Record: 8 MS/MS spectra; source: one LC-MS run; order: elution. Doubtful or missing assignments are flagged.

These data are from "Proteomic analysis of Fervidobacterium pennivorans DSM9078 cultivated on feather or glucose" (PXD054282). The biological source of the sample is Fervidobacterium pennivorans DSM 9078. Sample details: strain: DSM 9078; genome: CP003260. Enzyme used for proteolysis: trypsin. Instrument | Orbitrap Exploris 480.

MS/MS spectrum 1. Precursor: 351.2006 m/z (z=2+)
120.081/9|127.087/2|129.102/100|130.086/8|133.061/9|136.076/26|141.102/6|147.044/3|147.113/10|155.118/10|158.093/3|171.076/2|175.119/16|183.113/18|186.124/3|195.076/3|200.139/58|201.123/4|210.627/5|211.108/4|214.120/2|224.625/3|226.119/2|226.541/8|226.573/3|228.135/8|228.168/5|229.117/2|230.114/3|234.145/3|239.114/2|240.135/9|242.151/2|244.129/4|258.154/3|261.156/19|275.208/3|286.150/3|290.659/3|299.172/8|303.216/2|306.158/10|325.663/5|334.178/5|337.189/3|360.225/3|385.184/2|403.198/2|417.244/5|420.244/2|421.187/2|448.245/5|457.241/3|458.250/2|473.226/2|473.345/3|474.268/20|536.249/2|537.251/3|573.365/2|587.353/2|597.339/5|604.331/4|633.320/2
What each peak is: 133.061 [y1 +N]; 261.156 [y2 +K]; 360.225 [y3 +V]; 417.244 [y4 +G]; 474.268 [y5 +G]; 587.353 [y6 +L]; 228.135 [b2 +NL]; 244.129 [y2-17]; 457.241 [y5-17]; 211.108 [b2-17]; 200.139 [a2]; 214.120 [int GGV]
Proposed sequence: NLGGVKN
Chance of being right: 0.99
Mods: none
Molecular formula: C29H52N10O10
Intensity explained: 28%
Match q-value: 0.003
Species: Fervidobacterium pennivorans
Peptide ends: one end was not made by the enzyme

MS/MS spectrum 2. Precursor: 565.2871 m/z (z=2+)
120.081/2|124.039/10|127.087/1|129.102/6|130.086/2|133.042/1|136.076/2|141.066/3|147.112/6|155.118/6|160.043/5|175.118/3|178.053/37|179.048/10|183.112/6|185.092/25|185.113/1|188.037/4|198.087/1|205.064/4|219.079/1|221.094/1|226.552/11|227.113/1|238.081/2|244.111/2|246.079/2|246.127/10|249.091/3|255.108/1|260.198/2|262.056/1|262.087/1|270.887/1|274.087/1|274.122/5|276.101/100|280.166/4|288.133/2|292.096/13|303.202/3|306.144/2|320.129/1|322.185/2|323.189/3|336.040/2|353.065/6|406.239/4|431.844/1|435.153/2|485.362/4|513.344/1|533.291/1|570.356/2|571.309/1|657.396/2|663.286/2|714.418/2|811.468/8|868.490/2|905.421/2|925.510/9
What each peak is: 147.112 [y1 +K]; 303.202 [y3 +GV]; 513.344 [y5 +PI]; 570.356 [y6 +G]; 657.396 [y7 +S]; 714.418 [y8 +G]; 811.468 [y9 +P]; 406.239 [y9^2+]; 868.490 [y10 +G]; 925.510 [y11 +G]; 205.064 [b2 +GM(+15.99)]; 262.087 [b3 +G]; 129.102 [y1-18]; 130.086 [y1-17]; 141.066 [b2-64]; 198.087 [b3-64]; 255.108 [b4-64]; 533.291 [prec-64^2+]
Proposed sequence: GM(+15.99)GGPGSGPIGVK
Chance of being right: 0.90
Mods: oxidation on M2
Molecular formula: C47H80N14O16S
Intensity explained: 16%
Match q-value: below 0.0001
Species: Fervidobacterium pennivorans
Peptide ends: one end was not made by the enzyme

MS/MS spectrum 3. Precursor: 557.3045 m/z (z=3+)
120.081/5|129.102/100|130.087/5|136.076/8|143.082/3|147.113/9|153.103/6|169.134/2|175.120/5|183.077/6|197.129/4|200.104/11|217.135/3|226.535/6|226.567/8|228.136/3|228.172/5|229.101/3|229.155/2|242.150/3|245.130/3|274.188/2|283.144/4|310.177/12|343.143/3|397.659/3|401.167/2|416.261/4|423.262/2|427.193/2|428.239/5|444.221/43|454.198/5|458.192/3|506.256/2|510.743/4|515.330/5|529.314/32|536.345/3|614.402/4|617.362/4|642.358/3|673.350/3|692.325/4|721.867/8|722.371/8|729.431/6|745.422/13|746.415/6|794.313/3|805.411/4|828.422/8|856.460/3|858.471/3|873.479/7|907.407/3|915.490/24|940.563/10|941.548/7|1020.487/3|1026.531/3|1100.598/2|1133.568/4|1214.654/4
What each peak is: 147.113 [y1 +K]; 310.177 [y2 +Y]; 423.262 [y3 +I]; 536.345 [y4 +L]; 940.563 [y8]; 1100.598 [y9 +C(+57.02)]; 1214.654 [y10 +N]; 673.350 [y11^2+ +M]; 721.867 [y12^2+ +P]; 228.172 [b2 +VK]; 129.102 [y1-18]; 130.087 [y1-17]; 136.076 [immonium Y]; 722.371 [y12^2+ 13C]
Proposed sequence: VKPMNC(+57.02)PGHILIYK
Chance of being right: 0.90
Mods: carbamidomethylation on C6
Molecular formula: C76H124N20O18S2
Intensity explained: 37%
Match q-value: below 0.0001
Species: Fervidobacterium pennivorans
Peptide ends: one end was not made by the enzyme

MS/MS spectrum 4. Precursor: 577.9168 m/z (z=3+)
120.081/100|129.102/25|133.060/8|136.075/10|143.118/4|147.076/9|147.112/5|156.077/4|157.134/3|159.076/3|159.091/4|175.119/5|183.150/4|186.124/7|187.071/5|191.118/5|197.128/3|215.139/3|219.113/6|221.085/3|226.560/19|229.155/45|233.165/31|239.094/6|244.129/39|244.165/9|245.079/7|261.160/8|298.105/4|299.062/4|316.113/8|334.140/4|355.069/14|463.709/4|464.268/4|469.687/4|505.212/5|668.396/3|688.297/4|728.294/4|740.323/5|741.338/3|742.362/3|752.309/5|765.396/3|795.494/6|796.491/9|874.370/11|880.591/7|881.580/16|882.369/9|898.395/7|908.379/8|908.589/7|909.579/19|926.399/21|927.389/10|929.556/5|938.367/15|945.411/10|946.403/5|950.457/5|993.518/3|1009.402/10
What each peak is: 147.112 [y1 +K]; 752.309 [y6]; 938.367 [y8 +GE]; 469.687 [y8^2+]; 1009.402 [y9 +A]; 505.212 [y9^2+]; 261.160 [b2 +FL]; 129.102 [y1-18]; 874.370 [y8-64]; 945.411 [y9-64]; 233.165 [a2]; 298.105 [int EDA-18]; 316.113 [int EDA]; 334.140 [int DAF]; 120.081 [immonium F]
Proposed sequence: FLEDAFAGESM(+31.99)AHM(+15.99)K
Chance of being right: 0.40
Close rivals: anything else [0.60]

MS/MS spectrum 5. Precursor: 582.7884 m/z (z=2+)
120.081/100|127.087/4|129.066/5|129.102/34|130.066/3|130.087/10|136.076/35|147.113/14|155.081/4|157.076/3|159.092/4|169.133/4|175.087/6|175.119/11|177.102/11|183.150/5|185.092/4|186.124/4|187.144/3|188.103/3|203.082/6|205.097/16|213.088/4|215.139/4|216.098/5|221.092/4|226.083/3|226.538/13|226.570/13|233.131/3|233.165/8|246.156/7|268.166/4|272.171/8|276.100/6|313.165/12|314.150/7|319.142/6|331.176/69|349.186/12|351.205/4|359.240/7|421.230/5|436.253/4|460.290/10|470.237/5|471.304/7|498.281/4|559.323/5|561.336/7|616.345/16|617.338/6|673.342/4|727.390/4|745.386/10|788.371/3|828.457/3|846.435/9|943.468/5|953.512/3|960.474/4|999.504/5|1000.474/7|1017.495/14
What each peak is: 147.113 [y1 +K]; 349.186 [y2 +W(+15.99)]; 559.323 [y4 +PI]; 616.345 [y5 +G]; 745.386 [y6 +E]; 846.435 [y7 +T]; 960.474 [y8 +N]; 1017.495 [y9 +G]; 205.097 [b2 +FG]; 319.142 [b3 +N]; 129.102 [y1-18]; 130.087 [y1-17]; 331.176 [y2-18]; 1000.474 [y9-17]; 177.102 [a2]; 127.087 [int GP-28]; 155.081 [int GP]; 188.103 [int NT-28]; 216.098 [int NT]; 268.166 [int GPI]; 470.237 [int GPIW(+15.99)]; 120.081 [immonium F]; 159.092 [immonium W]
Proposed sequence: FGNTEGPIW(+15.99)K
Chance of being right: 0.75
Close rivals: anything else [0.25]

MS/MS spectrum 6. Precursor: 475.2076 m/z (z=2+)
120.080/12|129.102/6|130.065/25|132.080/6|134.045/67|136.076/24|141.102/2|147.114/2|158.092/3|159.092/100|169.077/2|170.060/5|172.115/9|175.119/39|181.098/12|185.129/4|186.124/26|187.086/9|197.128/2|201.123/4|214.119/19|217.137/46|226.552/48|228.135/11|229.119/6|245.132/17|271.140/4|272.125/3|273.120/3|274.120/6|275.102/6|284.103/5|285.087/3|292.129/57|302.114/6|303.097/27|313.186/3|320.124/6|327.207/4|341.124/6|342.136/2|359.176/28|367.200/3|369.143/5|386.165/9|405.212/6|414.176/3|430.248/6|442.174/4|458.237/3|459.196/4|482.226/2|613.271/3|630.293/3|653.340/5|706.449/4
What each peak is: 134.045 [y1 +D]; 320.124 [y2 +W]; 245.132 [b2 +ML]; 359.176 [b3 +N]; 630.293 [b6 +VGD]; 302.114 [y2-18]; 613.271 [b6-17]; 217.137 [a2]; 271.140 [int NVG]; 272.125 [int VGD]; 386.165 [int NVGD]; 159.092 [immonium W]
Proposed sequence: MLNVGDWD
Chance of being right: 0.98
Mods: none
Molecular formula: C41H60N10O14S
Intensity explained: 40%
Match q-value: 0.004
Species: Fervidobacterium pennivorans
Peptide ends: one end was not made by the enzyme

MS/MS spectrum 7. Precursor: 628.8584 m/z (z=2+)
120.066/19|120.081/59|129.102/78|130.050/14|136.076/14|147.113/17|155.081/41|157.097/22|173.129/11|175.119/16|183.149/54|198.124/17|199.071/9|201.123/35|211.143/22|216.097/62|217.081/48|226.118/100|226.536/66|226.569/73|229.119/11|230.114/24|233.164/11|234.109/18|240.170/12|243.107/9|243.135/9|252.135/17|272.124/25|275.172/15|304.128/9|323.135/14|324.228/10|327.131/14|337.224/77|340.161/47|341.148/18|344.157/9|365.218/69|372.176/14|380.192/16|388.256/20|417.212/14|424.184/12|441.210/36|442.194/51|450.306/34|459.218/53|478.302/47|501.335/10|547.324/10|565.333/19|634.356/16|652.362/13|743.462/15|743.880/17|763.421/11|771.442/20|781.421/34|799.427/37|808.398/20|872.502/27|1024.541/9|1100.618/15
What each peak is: 147.113 [y1 +K]; 275.172 [y3 +GA]; 388.256 [y4 +I]; 501.335 [y5 +I]; 743.462 [y7 +EL]; 872.502 [y8 +E]; 1100.618 [y10 +DI]; 157.097 [b2 +GV]; 272.124 [b3 +D]; 201.123 [y2-17]; 129.102 [a2]
Proposed sequence: GVDIEELIIGAK
Chance of being right: 0.95
Mods: none
Molecular formula: C56H97N13O19
Intensity explained: 16%
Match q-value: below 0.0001
Species: Fervidobacterium pennivorans
Peptide ends: one end was not made by the enzyme

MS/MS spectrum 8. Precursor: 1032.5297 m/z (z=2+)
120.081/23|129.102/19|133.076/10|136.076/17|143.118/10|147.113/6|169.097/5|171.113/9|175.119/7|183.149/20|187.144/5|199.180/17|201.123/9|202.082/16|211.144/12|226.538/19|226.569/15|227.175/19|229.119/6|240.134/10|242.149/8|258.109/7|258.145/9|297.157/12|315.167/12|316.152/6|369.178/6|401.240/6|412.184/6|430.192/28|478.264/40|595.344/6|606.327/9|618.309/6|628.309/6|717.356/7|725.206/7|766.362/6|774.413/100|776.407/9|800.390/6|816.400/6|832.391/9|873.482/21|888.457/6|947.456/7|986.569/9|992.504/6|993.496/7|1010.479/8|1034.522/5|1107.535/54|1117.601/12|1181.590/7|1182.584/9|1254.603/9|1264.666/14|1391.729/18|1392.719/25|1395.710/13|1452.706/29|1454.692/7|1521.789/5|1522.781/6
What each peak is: 147.113 [y1 +K]; 478.264 [y4 +PSF]; 606.327 [y6 +GA]; 774.413 [y8 +PA]; 873.482 [y9 +V]; 986.569 [y10 +L]; 1117.601 [y11 +M]; 1264.666 [y12 +F]; 1521.789 [y14 +QE]; 202.082 [b2 +NS]; 315.167 [b3 +L]; 430.192 [b4 +D]; 800.390 [b7 +IQE]; 947.456 [b8 +F]; 129.102 [y1-18]; 297.157 [b3-18]; 412.184 [b4-18]; 316.152 [int SLD]; 120.081 [immonium F]; 1522.781 [y14 13C]
Proposed sequence: NSLDIQEFMLVPAGAPSFK
Chance of being right: 0.99
Mods: none
Molecular formula: C94H146N22O28S
Intensity explained: 42%
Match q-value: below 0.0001
Species: Fervidobacterium pennivorans
Peptide ends: one end was not made by the enzyme